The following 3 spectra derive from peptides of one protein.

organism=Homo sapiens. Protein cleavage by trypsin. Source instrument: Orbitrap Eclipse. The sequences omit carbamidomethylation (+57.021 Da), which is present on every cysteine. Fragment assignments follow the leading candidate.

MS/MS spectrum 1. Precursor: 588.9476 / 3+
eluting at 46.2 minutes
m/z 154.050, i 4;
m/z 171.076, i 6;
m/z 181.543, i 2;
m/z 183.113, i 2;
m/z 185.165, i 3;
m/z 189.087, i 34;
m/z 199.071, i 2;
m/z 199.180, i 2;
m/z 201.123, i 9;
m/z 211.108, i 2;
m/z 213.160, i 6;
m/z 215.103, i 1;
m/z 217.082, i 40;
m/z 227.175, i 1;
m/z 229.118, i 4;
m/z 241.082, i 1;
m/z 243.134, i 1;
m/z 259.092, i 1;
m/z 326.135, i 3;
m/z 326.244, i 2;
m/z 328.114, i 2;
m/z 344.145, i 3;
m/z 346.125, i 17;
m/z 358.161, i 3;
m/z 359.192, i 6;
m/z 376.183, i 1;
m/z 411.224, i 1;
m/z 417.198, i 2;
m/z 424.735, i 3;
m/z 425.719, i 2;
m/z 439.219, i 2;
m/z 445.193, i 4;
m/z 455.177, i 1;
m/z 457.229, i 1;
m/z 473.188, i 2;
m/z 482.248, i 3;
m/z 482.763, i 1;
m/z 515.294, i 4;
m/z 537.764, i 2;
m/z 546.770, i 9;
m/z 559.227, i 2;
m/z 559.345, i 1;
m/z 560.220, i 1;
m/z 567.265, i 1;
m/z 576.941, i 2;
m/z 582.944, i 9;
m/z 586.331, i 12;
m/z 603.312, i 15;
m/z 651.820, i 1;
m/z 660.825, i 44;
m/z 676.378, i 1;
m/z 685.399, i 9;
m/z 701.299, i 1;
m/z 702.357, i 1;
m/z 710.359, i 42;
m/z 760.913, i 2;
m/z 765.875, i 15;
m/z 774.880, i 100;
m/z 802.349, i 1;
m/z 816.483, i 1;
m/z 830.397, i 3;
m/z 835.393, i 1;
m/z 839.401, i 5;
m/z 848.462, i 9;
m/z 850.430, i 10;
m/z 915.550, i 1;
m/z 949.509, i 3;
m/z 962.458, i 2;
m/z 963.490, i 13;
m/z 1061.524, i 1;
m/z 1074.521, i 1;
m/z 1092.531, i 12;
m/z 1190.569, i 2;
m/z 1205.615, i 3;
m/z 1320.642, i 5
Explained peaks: y3 (359.19), y4 (515.29), y5 (586.33), y6 (685.40), y7 (848.46), y7^2 (424.74), y8 (963.49), y8^2 (482.25), y9 (1092.53), y9^2 (546.77), y10 (1205.62), y10^2 (603.31), y11 (1320.64), y11^2 (660.83), y12^2 (710.36), y13^2 (774.88), y14^2 (839.40), b2 (217.08), b3 (346.13), b4 (445.19), b5 (560.22), b7 (802.35), y9-H2O (1074.52), y9-H2O^2 (537.76), y11-H2O^2 (651.82), y13-H2O^2 (765.88), y14-H2O^2 (830.40), b2-H2O (199.07), b3-H2O (328.11), a2 (189.09), a4 (417.20), precursor-H2O^3 (582.94), int. EV-CO (201.12), int. EV-H2O (211.11), int. VD (215.10), int. EV (229.12), int. EE-H2O (241.08), int. LE (243.13), int. EE (259.09), int. EVD-H2O (326.14), int. EVD (344.15), int. EEV (358.16), int. EVDL (457.23), int. EEVD (473.19)
What it could be:
1. SEEVDLEDYVARPDK | confident, 99%

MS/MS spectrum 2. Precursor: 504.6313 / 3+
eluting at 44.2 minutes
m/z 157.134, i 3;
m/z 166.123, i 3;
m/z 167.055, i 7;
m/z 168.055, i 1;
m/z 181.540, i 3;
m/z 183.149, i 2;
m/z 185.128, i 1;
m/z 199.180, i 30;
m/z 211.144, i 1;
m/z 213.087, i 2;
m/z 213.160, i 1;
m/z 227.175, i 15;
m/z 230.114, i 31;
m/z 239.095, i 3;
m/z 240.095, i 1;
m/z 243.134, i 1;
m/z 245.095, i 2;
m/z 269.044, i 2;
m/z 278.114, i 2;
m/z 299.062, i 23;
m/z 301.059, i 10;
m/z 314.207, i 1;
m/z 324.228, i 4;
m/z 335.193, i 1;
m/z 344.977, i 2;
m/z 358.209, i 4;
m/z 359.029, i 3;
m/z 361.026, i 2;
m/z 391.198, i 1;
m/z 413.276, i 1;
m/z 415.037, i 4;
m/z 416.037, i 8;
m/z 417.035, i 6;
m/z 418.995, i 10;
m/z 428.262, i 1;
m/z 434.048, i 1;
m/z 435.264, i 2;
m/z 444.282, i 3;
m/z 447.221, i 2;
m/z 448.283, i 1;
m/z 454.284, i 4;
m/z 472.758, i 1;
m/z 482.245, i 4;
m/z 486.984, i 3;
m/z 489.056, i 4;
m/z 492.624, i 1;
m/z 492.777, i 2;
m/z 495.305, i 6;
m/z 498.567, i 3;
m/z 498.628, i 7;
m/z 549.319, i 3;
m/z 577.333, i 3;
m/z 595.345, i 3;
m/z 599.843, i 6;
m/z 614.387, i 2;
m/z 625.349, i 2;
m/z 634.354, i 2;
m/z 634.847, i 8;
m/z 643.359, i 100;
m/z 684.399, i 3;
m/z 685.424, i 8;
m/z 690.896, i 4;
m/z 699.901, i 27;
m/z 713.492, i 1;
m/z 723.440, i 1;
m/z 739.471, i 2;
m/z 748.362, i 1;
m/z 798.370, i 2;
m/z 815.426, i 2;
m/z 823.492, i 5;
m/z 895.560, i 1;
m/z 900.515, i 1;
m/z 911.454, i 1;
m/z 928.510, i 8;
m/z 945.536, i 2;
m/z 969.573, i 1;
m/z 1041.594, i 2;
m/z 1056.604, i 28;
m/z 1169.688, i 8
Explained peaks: y2 (230.11), y3 (358.21), y7^2 (435.26), y8^2 (492.78), y9^2 (549.32), y10^2 (599.84), y12^2 (699.90), b2 (227.18), b3 (314.21), b8 (928.51), b9 (1041.59), y2-NH3 (213.09), y11-H2O^2 (634.35), y11-NH3^2 (634.85), y12-H2O^2 (690.90), a2 (199.18), a8 (900.52), precursor-H2O^3 (498.63), int. EL (243.13)
What it could be:
1. ILSTIDRELLKPN | confident, 99%

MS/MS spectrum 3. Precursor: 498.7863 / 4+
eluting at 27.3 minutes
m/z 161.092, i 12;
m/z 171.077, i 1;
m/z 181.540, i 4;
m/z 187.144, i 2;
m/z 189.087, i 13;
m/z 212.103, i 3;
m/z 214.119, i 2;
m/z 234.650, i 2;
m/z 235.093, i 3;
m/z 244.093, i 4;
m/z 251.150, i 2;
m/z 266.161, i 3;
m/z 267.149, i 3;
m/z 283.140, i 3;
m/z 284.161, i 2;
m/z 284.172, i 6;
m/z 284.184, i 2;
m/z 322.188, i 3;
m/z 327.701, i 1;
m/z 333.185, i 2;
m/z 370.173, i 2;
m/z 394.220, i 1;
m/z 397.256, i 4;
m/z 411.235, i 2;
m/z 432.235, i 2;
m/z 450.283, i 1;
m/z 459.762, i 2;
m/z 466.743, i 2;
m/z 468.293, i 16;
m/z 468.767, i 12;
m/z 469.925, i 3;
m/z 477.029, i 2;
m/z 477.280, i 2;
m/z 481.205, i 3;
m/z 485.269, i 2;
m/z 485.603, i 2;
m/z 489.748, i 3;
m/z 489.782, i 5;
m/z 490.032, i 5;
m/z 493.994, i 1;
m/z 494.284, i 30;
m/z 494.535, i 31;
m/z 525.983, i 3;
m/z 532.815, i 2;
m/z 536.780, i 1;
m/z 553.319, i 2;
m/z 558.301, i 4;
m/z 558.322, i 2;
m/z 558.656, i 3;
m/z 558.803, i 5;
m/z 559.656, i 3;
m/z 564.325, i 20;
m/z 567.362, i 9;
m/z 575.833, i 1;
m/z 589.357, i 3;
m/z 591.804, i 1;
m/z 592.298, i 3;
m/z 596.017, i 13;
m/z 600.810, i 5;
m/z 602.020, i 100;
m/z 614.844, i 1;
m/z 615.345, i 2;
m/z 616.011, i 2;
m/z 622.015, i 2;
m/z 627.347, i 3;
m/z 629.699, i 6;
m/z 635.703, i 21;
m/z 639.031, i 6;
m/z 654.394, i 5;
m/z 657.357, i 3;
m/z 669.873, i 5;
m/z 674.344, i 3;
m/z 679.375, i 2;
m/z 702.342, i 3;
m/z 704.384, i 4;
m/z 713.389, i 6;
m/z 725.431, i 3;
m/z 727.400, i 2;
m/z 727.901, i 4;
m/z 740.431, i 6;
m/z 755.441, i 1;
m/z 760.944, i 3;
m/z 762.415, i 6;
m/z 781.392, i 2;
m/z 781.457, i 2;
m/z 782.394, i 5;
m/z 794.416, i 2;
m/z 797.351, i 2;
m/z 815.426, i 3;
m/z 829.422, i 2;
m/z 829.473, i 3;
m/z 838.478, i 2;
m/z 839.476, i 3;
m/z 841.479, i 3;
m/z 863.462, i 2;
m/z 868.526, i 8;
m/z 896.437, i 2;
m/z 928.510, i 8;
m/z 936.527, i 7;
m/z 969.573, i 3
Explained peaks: y2 (284.17), y3 (397.26), y4 (468.29), y4^2 (234.65), y5 (567.36), y5^2 (284.18), y6 (654.39), y6^2 (327.70), y7 (725.43), y8 (839.48), y9 (936.53), y9^2 (468.77), y10^2 (532.82), y11^2 (589.36), y14^3 (525.98), y15^3 (564.33), y16^3 (602.02), y17^3 (635.70), y17^4 (477.03), b2 (189.09), b6 (702.34), b7 (815.43), b8 (928.51), b12^2 (669.87), b13^2 (713.39), b17^3 (616.01), y2-H2O (266.16), y4-H2O (450.28), y8-H2O^2 (411.24), y9-H2O^2 (459.76), b2-H2O (171.08), b3-H2O (284.16), b13-H2O^2 (704.38), a2 (161.09), a6 (674.34), precursor-H2O^4 (494.28), precursor-NH3^4 (494.54), int. PN (212.10), int. LH (251.15), int. PNA (283.14), int. ALH (322.19), int. PNAS (370.17), y17^4+i (477.28)
What it could be:
1. STIDRELLKPNASVALHK | confident, 99%

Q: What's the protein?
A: 26S proteasome regulatory subunit 6B (PSMC4, P43686).

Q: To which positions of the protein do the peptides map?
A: ILSTIDRELLKPN (115-127), STIDRELLKPNASVALHK (117-134), SEEVDLEDYVARPDK (355-369).

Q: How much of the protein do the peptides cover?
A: In residues: 35 of 418, or 8%.